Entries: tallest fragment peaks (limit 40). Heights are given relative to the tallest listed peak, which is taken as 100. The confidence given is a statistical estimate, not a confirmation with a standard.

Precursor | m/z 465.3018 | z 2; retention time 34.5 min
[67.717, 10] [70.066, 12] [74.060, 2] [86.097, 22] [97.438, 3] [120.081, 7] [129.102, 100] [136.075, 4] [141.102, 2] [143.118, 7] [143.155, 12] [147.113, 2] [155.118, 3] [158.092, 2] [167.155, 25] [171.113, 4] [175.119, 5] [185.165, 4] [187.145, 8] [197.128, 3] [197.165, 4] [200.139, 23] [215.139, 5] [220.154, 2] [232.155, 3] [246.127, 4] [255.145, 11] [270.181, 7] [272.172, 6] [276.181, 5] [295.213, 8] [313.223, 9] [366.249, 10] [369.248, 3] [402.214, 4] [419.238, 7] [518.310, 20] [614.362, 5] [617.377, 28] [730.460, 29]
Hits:
#1 AKLVVFPR 0.99
Modified residues: none
Elemental formula: C45H76N12O9
Monoisotopic mass: 928.5858 Da
Backbone bonds with an ion: 6 of 7
Residues the ladder does not order: A1-K2
Fragment assignments: [(70.07, "Imm-P"), (86.10, "Imm-L/I"), (120.08, "Imm-F"), (158.09, "y1-NH3"), (175.12, "y1"), (200.14, "b2"), (255.15, "y2-NH3"), (272.17, "y2"), (295.21, "b3-H2O"), (313.22, "b3"), (402.21, "y3-NH3"), (419.24, "y3"), (518.31, "y4"), (617.38, "y5"), (730.46, "y6")]

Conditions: The sample: organism: Physcomitrella patens. Digestion enzyme: trypsin. Instrument for these spectra: Q Exactive.